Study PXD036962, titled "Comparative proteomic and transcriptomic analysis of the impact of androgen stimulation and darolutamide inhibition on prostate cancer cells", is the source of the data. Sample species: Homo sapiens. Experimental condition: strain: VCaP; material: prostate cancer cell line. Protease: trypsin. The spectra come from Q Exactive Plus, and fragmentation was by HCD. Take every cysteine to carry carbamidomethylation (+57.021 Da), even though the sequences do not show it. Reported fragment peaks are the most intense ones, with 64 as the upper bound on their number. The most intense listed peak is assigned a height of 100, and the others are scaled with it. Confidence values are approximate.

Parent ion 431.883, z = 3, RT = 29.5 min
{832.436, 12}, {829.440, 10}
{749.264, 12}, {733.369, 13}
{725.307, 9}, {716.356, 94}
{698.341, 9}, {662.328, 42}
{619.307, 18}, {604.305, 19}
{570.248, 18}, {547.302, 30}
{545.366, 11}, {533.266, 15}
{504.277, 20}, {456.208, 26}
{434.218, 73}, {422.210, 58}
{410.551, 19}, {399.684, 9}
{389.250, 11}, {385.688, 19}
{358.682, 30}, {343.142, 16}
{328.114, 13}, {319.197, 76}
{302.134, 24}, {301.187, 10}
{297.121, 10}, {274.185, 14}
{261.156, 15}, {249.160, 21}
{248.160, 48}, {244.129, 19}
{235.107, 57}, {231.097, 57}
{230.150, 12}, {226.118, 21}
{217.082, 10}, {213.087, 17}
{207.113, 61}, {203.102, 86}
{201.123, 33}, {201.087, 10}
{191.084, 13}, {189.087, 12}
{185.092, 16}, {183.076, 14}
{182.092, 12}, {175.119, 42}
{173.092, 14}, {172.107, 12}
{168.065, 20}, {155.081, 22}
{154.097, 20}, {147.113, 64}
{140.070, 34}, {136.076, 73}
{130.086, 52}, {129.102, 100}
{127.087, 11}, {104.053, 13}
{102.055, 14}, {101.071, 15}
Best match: TEAYLPDDKNK
How sure: firm, 99%
Modifications: none; Chemical formula: C56H88N14O21; Backbone bonds with an ion: 9 of 10; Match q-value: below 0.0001; Protein: Protein transport protein Sec16A (SEC16A, O15027); Residues: 2119-2129; Residues the ladder does not order: T1-E2
What each peak is:
{832.436, 12} none, {829.440, 10} y7
{749.264, 12} none, {733.369, 13} none
{725.307, 9} none, {716.356, 94} y6
{698.341, 9} y6-H2O, {662.328, 42} none
{619.307, 18} y5, {604.305, 19} none
{570.248, 18} internal-PDDKN, {547.302, 30} none
{545.366, 11} none, {533.266, 15} none
{504.277, 20} y4, {456.208, 26} internal-PDDK
{434.218, 73} none, {422.210, 58} none
{410.551, 19} none, {399.684, 9} none
{389.250, 11} y3, {385.688, 19} none
{358.682, 30} y6 2+, {343.142, 16} none
{328.114, 13} internal-PDD, {319.197, 76} none
{302.134, 24} b3, {301.187, 10} none
{297.121, 10} none, {274.185, 14} none
{261.156, 15} y2, {249.160, 21} none
{248.160, 48} none, {244.129, 19} y2-NH3
{235.107, 57} none, {231.097, 57} b2
{230.150, 12} none, {226.118, 21} none
{217.082, 10} none, {213.087, 17} b2-H2O
{207.113, 61} none, {203.102, 86} a2
{201.123, 33} none, {201.087, 10} none
{191.084, 13} none, {189.087, 12} none
{185.092, 16} none, {183.076, 14} none
{182.092, 12} none, {175.119, 42} none
{173.092, 14} none, {172.107, 12} none
{168.065, 20} none, {155.081, 22} none
{154.097, 20} none, {147.113, 64} y1
{140.070, 34} none, {136.076, 73} imm. Y
{130.086, 52} y1-NH3, {129.102, 100} y1-H2O
{127.087, 11} none, {104.053, 13} none
{102.055, 14} imm. E, {101.071, 15} none